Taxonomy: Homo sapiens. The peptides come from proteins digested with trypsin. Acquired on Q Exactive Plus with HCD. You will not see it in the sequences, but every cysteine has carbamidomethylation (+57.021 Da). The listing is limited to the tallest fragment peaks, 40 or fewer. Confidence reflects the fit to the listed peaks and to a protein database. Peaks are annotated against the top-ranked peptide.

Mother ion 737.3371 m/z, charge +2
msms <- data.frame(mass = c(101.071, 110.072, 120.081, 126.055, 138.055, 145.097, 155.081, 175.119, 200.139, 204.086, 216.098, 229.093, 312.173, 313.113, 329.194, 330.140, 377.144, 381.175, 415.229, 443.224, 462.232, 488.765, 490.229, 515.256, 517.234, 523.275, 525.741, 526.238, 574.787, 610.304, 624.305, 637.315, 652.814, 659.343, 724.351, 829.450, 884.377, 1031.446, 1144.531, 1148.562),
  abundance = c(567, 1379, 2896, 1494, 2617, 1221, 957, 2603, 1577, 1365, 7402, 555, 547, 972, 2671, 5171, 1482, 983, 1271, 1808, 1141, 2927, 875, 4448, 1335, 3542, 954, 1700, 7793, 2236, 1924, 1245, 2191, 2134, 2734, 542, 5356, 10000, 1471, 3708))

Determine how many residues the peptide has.
Its length is 12 residues.

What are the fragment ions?
175.119 y1, 523.275 y4, 637.315 y5, 724.351 y6, 884.377 y7, 1031.446 y8, 1144.531 y9, 216.098 b2, 330.140 b3, 443.224 b4, 313.113 b3-NH3, 415.229 a4, 229.093 int NN, 110.072 H immonium, 120.081 F immonium

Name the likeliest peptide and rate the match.
TNNIFCSNPNHR - 99%